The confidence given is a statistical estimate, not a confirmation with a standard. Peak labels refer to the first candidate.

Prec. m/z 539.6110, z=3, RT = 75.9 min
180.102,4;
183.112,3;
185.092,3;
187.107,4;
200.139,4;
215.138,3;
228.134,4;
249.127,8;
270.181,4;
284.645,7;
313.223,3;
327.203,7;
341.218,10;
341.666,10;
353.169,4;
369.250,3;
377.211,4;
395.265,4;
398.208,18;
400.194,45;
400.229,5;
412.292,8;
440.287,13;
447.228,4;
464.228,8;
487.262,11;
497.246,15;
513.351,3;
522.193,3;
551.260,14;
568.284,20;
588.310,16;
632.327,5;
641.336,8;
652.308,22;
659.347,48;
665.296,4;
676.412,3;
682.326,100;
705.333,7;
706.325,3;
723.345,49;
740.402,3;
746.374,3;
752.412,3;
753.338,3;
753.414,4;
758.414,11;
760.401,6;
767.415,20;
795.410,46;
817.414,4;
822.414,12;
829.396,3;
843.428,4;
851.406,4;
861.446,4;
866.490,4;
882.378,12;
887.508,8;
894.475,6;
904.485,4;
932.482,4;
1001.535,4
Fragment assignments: 464.228 y4; 551.260 y5; 652.308 y6; 723.345 y7; 822.414 y8; 400.194 b4; 497.246 b5; 249.127 b5++; 568.284 b6; 284.645 b6++; 682.326 b7; 341.666 b7++; 795.410 b8; 398.208 b8++; 894.475 b9; 400.229 y4-CH4SO; 487.262 y5-CH4SO; 588.310 y6-CH4SO; 659.347 y7-CH4SO; 705.333 y7-H2O; 706.325 y7-NH3; 353.169 y7-H2O++; 758.414 y8-CH4SO; 665.296 b7-NH3; 767.415 a8; 200.139 int. NL-CO; 228.134 int. NL; 327.203 int. NLV
Match: RAGDPANLVATSAM(+15.99)AR (very high)
Modifications: oxidation on M14
Chemical formula: C65H113N23O23S
Theoretical neutral mass: 1615.8100 Da
Mass error: +0.7 ppm
Explained intensity: 76%
Backbone bonds with an ion: 9 of 15
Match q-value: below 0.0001
Order not fixed by the main ion series: R1-D4, A13-R16

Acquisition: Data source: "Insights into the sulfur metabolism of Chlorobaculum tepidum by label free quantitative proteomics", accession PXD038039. The specimen is from Chlorobaculum tepidum TLS. The sample: material: whole cell lysate; time: 20 hours post incubation. Digestion was done with trypsin. Frag. method: HCD.